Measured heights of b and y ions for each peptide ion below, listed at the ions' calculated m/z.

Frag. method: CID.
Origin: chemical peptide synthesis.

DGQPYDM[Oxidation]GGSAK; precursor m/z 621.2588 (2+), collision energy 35
218.150=1 y2,301.114=23 b3,305.182=1 y3,341.147=1 y7^2+,362.203=1 y4,
398.167=1 b4,419.225=4 y5,422.679=1 y8^2+,471.205=27 y9^2+,535.235=5 y10^2+,
561.230=3 b5,563.745=3 y11^2+,566.260=6 y6,676.257=3 b6,681.287=8 y7,
823.293=1 b7,844.351=5 y8,880.314=1 b8,937.336=1 b9,941.403=100 y9,
1024.368=1 b10,1069.462=1 y10,1095.405=1 b11,1126.483=1 y11

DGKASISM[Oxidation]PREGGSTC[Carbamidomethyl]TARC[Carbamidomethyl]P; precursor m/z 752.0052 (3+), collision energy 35
230.114=1 b5^2+,252.123=1 y4^2+,276.101=1 y2,301.151=3 b3,330.172=1 b7^2+,
372.188=11 b4,382.663=1 y6^2+,403.689=1 b8^2+,432.202=1 y3,433.186=1 y7^2+,
452.216=1 b9^2+,459.220=3 b5,503.239=1 y4,505.213=1 y9^2+,530.266=1 b10^2+,
572.304=6 b6,594.788=1 b11^2+,598.245=1 y11^2+,604.287=2 y5,623.298=1 b12^2+,
651.809=1 b13^2+,659.336=2 b7,676.296=2 y12^2+,695.325=8 b14^2+,724.822=21 y13^2+,
764.318=2 y6,798.340=8 y14^2+,806.371=2 b8,825.864=1 b16^2+,841.856=48 y15^2+,
865.365=1 y7,876.388=1 b17^2+,898.398=23 y16^2+,903.424=1 b9,911.907=2 b18^2+,
941.914=87 y17^2+,952.398=1 y8,977.432=100 y18^2+,989.957=2 b19^2+,1009.419=1 y9,
1041.480=1 y19^2+,1059.525=1 b10,1066.440=2 y10,1069.972=1 b20^2+,1069.991=1 y20^2+,
1188.568=1 b11,1195.483=1 y11,1245.589=1 b12,1302.611=1 b13,1389.643=1 b14,
1490.690=1 b15

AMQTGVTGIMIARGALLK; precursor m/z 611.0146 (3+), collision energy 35
187.144=1 y3^2+,203.085=7 b2,251.173=1 y5^2+,260.197=1 y2,331.143=5 b3,
421.285=1 y8^2+,432.191=6 b4,486.805=2 y9^2+,489.213=3 b5,501.340=1 y5,
571.858=6 y11^2+,588.281=8 b6,622.381=19 y12^2+,657.441=1 y6,671.916=13 y13^2+,
689.329=1 b7,694.363=1 b14^2+,700.426=37 y14^2+,728.478=1 y7,729.881=1 b15^2+,
746.350=1 b8,750.950=61 y15^2+,786.423=2 b16^2+,814.979=100 y16^2+,841.562=1 y8,
859.434=1 b9,880.500=1 y17^2+,972.602=1 y9,990.475=1 b10

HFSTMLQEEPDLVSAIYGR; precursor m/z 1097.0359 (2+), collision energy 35
372.167=3 b3,395.204=18 y3,473.214=4 b4,497.272=3 y9^2+,508.288=9 y4,
552.245=2 b9^2+,579.325=9 y5,600.771=4 b10^2+,604.255=15 b5,610.320=3 y11^2+,
666.357=48 y6,714.827=4 b12^2+,717.339=36 b6,764.361=10 b13^2+,765.425=22 y7,
795.412=9 y14^2+,807.877=2 b14^2+,843.396=5 b15^2+,845.397=34 b7,878.509=100 y8,
899.938=5 b16^2+,911.456=9 y16^2+,954.972=3 y17^2+,974.440=51 b8,981.469=6 b17^2+,
993.536=8 y9,1009.980=23 b18^2+,1090.589=75 y10,1103.483=9 b9,1219.632=57 y11,
1315.562=22 b11,1348.674=41 y12,1428.646=5 b12,1476.733=33 y13,1527.715=18 b13,
1589.817=22 y14,1614.747=2 b14,1720.857=4 y15,1798.868=5 b16,1821.905=4 y16,
1908.937=11 y17,1961.931=1 b17

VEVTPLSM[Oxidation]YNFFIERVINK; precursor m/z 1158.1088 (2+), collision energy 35
328.187=1 b3,374.240=5 y3,429.234=9 b4,473.308=5 y4,526.287=2 b5,
583.340=1 y9^2+,629.409=27 y5,639.371=7 b6,640.362=3 y10^2+,726.403=9 b7,
758.452=30 y6,795.411=2 y12^2+,838.927=11 y13^2+,871.536=47 y7,873.439=8 b8,
895.469=5 y14^2+,921.958=9 b15^2+,943.995=100 y15^2+,1018.604=34 y8,1028.035=12 b17^2+,
1036.502=8 b9,1044.053=43 y17^2+,1085.056=8 b18^2+,1108.575=14 y18^2+,1150.545=1 b10,
1165.673=14 y9,1279.716=27 y10,1297.613=10 b11,1442.779=31 y11,1444.682=9 b12,
1557.766=4 b13,1589.814=12 y12,1676.846=23 y13,1686.808=5 b14,1789.931=5 y14,
1842.909=5 b15,1886.983=33 y15,1941.978=8 b16,1988.031=3 y16

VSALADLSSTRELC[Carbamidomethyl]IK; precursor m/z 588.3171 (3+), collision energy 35
187.108=6 b2,258.145=3 b3,260.197=1 y2,267.159=1 y4^2+,371.229=5 b4,
420.228=1 y3,442.266=7 b5,460.255=6 y7^2+,503.771=20 y8^2+,533.312=3 y4,
547.287=12 y9^2+,551.299=4 b11^2+,557.293=7 b6,603.829=11 y10^2+,661.343=22 y11^2+,
662.354=7 y5,670.377=3 b7,672.362=2 b13^2+,696.861=67 y12^2+,752.377=4 b14^2+,
753.403=33 y13^2+,757.409=7 b8,788.922=100 y14^2+,808.919=3 b15^2+,818.455=3 y6,
832.438=41 y15^2+,844.441=1 b9,919.503=1 y7,945.489=1 b10,1006.535=1 y8,
1093.567=1 y9,1101.590=1 b11,1206.651=1 y10,1230.632=1 b12

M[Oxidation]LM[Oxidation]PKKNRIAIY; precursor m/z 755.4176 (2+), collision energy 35
261.127=9 b2,295.165=1 y2,366.202=1 y3,375.219=1 y6^2+,408.162=9 b3,
438.228=1 b7^2+,439.266=1 y7^2+,479.286=1 y4,503.314=6 y8^2+,505.215=1 b4,
516.278=2 b8^2+,551.840=15 y9^2+,572.820=5 b9^2+,608.339=24 b10^2+,625.358=23 y10^2+,
633.310=100 b5,635.388=5 y5,664.881=78 b11^2+,681.900=8 y11^2+,749.430=7 y6,
761.405=1 b6,875.448=1 b7,877.525=16 y7,1005.620=2 y8,1031.549=1 b8,
1102.673=60 y9,1144.633=1 b9,1215.670=1 b10,1249.708=2 y10,1328.754=1 b11,
1362.793=1 y11

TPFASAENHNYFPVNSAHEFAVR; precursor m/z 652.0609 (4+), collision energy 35
199.108=3 b2,274.187=1 y2,277.149=1 y7^3+,306.159=1 y8^3+,311.171=2 y5^2+,
344.174=2 y9^3+,345.224=3 y3,346.176=5 b3,377.196=1 y10^3+,379.701=7 y6^2+,
409.547=2 y11^3+,415.219=3 y7^2+,417.213=4 b4,458.570=3 y12^3+,478.217=5 b9^2+,
492.293=6 y4,504.245=3 b5,515.757=6 y9^2+,535.239=15 b10^2+,550.939=3 y14^3+,
565.291=4 y10^2+,575.282=5 b6,596.625=10 y15^3+,613.817=39 y11^2+,616.770=11 b11^2+,
621.336=10 y5,662.303=2 b18^3+,677.654=6 y17^3+,687.352=10 y12^2+,690.304=7 b12^2+,
701.333=8 y18^3+,704.325=4 b7,705.317=7 b19^3+,730.344=70 y19^3+,754.340=62 b20^3+,
758.394=9 y6,768.883=17 y13^2+,788.365=4 b14^2+,803.045=100 y21^3+,818.368=5 b8,
825.905=7 y14^2+,829.432=1 y7,835.396=5 y22^3+,845.386=3 b15^2+,894.434=4 y15^2+,
916.464=2 y8,924.421=2 b17^2+,955.427=1 b9,992.950=1 b18^2+,1015.977=1 y17^2+,
1030.506=3 y9,1051.496=1 y18^2+,1057.472=1 b19^2+,1069.470=1 b10,1095.012=1 y19^2+,
1129.575=1 y10,1130.530=1 y20^2+,1131.006=1 b20^2+,1166.525=2 b21^2+,1226.628=2 y11,
1232.533=1 b11,1379.601=1 b12,1476.654=1 b13

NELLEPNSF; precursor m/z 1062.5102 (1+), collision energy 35
357.177=9 b3,367.161=2 y3,464.214=100 y4,470.261=6 b4,593.257=18 y5,
599.304=33 b5,696.356=1 b6,706.341=8 y6,810.399=4 b7,819.425=10 y7,
897.431=18 b8,948.467=2 y8

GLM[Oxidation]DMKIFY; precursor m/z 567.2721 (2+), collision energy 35
171.113=1 b2,182.081=28 y1,285.668=1 y4^2+,318.148=7 b3,329.150=36 y2,
351.188=1 y5^2+,403.201=1 b7^2+,433.175=4 b4,442.234=4 y3,476.735=41 b8^2+,
482.219=69 y7^2+,538.761=3 y8^2+,570.329=1 y4,692.311=6 b6,701.369=5 y5,
805.395=48 b7,816.396=28 y6,952.463=100 b8,963.431=12 y7

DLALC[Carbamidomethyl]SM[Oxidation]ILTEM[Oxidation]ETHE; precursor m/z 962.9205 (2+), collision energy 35
285.119=2 y2,300.155=7 b3,386.167=4 y3,413.239=8 b4,503.213=2 y8^2+,
515.210=8 y4,573.270=7 b5,633.273=1 y10^2+,660.302=3 b6,662.245=37 y5,
756.804=9 y12^2+,791.288=35 y6,807.338=14 b7,813.346=59 y13^2+,848.865=40 y14^2+,
889.394=24 b15^2+,892.335=100 y7,920.422=43 b8,1005.419=56 y8,1033.506=49 b9,
1118.503=22 y9,1134.553=22 b10,1263.596=12 b11,1265.539=16 y10,1352.571=31 y11,
1410.631=7 b12,1512.601=29 y12,1539.674=3 b13,1625.686=3 y13,1640.722=3 b14

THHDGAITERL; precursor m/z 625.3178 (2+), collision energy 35
239.114=45 b2,288.203=3 y2,310.133=1 b6^2+,316.192=1 y5^2+,376.173=10 b3,
380.222=1 y7^2+,417.199=2 b8^2+,417.246=2 y3,437.735=1 y8^2+,491.200=14 b4,
506.265=89 y9^2+,518.293=14 y4,559.771=17 b10^2+,574.794=21 y10^2+,619.258=2 b6,
631.377=3 y5,702.414=4 y6,732.342=6 b7,759.436=33 y7,833.390=2 b8,
874.463=36 y8,962.433=3 b9,1011.522=100 y9,1118.534=1 b10,1148.581=1 y10

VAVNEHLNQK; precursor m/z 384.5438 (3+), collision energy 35
138.089=1 y2^2+,147.113=2 y1,171.113=100 b2,195.111=1 y3^2+,251.653=1 y4^2+,
270.181=5 b3,275.171=7 y2,320.182=8 y5^2+,325.666=6 b6^2+,384.704=1 y6^2+,
389.214=8 y3,439.230=1 b8^2+,441.725=50 y7^2+,502.298=11 y4,503.259=6 b9^2+,
639.357=7 y5,650.326=1 b6,763.410=1 b7,768.400=4 y6,877.453=1 b8,
882.443=2 y7

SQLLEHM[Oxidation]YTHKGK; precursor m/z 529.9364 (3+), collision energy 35
204.134=1 y2,216.098=14 b2,235.148=1 y4^2+,329.182=6 b3,332.229=3 y3,
354.687=1 b6^2+,367.203=1 y6^2+,428.205=1 b7^2+,440.721=2 y7^2+,442.266=3 b4,
469.288=5 y4,509.250=8 y8^2+,509.737=8 b8^2+,560.261=1 b9^2+,570.336=2 y5,
571.309=2 b5,573.772=8 y9^2+,630.314=30 y10^2+,686.856=100 y11^2+,692.838=3 b11^2+,
708.367=1 b6,721.348=1 b12^2+,733.399=1 y6,855.403=1 b7,880.435=1 y7,
1017.493=1 y8,1018.466=1 b8,1119.514=1 b9